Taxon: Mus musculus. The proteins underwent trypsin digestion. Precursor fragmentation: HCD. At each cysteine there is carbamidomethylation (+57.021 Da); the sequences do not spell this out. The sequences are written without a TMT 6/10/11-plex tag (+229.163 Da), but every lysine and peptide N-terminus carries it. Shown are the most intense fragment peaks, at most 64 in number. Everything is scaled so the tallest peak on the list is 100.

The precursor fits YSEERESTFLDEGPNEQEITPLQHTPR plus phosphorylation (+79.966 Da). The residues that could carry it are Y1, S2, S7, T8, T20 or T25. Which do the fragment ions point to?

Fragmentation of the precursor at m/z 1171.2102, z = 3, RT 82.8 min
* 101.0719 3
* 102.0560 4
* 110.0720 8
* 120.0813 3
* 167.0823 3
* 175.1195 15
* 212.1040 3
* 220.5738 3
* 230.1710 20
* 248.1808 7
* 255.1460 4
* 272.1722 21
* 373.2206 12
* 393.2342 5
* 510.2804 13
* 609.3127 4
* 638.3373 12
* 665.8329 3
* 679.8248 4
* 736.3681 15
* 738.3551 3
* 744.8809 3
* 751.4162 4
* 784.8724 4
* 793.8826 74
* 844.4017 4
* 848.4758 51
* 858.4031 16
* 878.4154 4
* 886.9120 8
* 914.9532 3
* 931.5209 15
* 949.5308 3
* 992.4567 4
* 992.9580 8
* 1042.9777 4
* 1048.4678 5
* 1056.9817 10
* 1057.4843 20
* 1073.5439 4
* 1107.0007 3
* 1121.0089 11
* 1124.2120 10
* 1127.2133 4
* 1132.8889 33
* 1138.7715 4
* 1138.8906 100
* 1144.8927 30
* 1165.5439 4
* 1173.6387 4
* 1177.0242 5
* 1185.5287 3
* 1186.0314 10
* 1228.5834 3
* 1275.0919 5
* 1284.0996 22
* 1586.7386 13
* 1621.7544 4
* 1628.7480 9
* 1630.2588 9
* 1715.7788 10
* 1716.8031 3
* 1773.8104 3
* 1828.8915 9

Agreement with y(4)+ at 510.2804, y(5)+ at 638.3373 and y(7)+ at 848.4758 is found for T20 but not for T25. Putting the modification on T20 matches b(10)++ at 736.3681, b(11)++ at 793.8826 and b(12)++ at 858.4031; putting it on T8 does not. When tested against b(10)++ at 736.3681, b(11)++ at 793.8826 and b(12)++ at 858.4031, the placement at T20 holds and the placement at S7 does not. The modification lies on T20, hence YSEERESTFLDEGPNEQEIT[Phospho]PLQHTPR.

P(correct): 0.99
What each peak is:
b(11)++	793.8826
y(7)+	848.4758
y(2)+	272.1722
whole tag	230.1710
b(16)++ 13C	1057.4843
b(12)++	858.4031
y(8)-H3PO4+	931.5209
y(1)+	175.1195
b(10)++	736.3681
b(11)+	1586.7386
y(4)+	510.2804
y(5)+	638.3373
y(3)+	373.2206
b(17)++	1121.0089
b(16)++	1056.9817
immonium H	110.0720
b(13)++	886.9120
b(15)++ 13C	992.9580
b(18)-NH3++	1177.0242
b(1)+	393.2342
b(16)-NH3++	1048.4678
b(3)+	609.3127
b(9)++	679.8248
b(11)-H2O++	784.8724
precursor-NH3+++	1165.5439
y(2)-NH3+	255.1460
y(10)-H3PO4+	1173.6387
immonium E	102.0560
b(15)++	992.4567
y(6)+	751.4162
b(18)++	1185.5287
internal-PN	212.1040
b(4)+	738.3551
immonium F	120.0813
immonium Q	101.0719